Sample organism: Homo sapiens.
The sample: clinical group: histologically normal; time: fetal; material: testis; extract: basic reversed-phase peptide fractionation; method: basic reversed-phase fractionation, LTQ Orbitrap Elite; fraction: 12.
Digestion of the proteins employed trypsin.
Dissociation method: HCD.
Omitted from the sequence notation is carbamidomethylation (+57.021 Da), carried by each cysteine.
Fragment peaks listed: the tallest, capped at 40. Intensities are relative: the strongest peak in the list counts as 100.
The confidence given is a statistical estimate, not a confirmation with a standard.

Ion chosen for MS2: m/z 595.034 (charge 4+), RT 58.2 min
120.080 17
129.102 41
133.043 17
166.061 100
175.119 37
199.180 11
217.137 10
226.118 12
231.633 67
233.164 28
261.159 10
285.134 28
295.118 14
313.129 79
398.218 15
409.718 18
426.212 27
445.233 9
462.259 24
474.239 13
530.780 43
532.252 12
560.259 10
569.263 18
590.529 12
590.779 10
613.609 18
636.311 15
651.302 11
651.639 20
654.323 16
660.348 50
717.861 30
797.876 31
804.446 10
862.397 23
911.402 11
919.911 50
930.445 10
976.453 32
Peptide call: [+42.0106]-HFVLDECDKMLEQLDMRR (confidence 99%)
Modified residues: acetylation on the N-terminus
Chemical formula: C100H161N29O32S3
Intensity explained: 64%
Bonds covered: 11 of 17
Source protein: ATP-dependent RNA helicase DDX39A (DDX39A, O00148)
Location: 191-208
Measured neutral mass: 2376.107 Da
Interpreted peaks: y(3)(2+) at 231.633 | y(10)(2+) at 660.348 | y(14)(2+) at 919.911 | y(8)(2+) at 530.780 | y(1) at 175.119 | y(15)(2+) at 976.453 | y(12)(2+) at 797.876 | y(11)(2+) at 717.861 | b(3) at 426.212 | y(3) at 462.259 | y(13)(2+) at 862.397 | y(15)(3+) isotope at 651.639 | y(14)(3+) at 613.609 | y(6)(2+) at 409.718 | F immonium at 120.080 | C(cam) immonium at 133.043 | b(5) at 654.323 | a(3) at 398.218 | b(5)-H2O at 636.311 | y(7)(2+) at 474.239 | parent-H2O(4+) at 590.529 | y(12)(3+) at 532.252 | y(15)(3+) at 651.302 | y(14)-NH3(2+) at 911.402 | parent-NH3(4+) at 590.779 | y(4)-NH3 at 560.259 | y(7)-NH3 at 930.445 | y(3)-NH3 at 445.233